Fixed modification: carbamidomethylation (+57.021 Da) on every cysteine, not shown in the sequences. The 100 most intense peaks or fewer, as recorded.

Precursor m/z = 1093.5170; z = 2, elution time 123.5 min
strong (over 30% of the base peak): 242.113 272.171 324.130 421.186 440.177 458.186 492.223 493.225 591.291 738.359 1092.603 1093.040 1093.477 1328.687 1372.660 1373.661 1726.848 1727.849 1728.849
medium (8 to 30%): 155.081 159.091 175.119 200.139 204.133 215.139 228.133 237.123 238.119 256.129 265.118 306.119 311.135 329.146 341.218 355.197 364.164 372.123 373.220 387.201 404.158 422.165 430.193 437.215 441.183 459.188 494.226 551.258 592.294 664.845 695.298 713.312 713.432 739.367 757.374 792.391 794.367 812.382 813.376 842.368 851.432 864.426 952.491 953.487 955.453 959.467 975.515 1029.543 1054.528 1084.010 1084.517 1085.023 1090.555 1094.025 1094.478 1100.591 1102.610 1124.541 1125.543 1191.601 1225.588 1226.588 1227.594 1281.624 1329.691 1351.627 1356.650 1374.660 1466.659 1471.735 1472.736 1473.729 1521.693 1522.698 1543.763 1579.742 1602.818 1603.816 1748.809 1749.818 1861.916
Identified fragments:
175.119 y1 +R
272.171 y2 +P
387.201 y3 +D
792.391 y6 +YLE
1191.601 y10
1351.627 y11 +C
1466.659 y12 +D
1579.742 y13 +L
228.133 b2 +VQ
200.139 a2
Assignment: VQDTYLDCGTLQYLEDPR
Assignment confidence: probable
Elemental formula: C94H144N24O34S; Monoisotopic mass: 2184.9997 Da; Precursor error: +9.0 ppm; Intensity explained: 10%; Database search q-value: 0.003; Residues whose order the peaks leave open: V1-Q2, D3-Y5, G9-Q12, Y13-E15

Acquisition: organism=Mus musculus. Experimental condition: genotype: wild type. Proteolysis was carried out with trypsin. The mass spectrometer used was Q Exactive Plus, with HCD as the fragmentation method.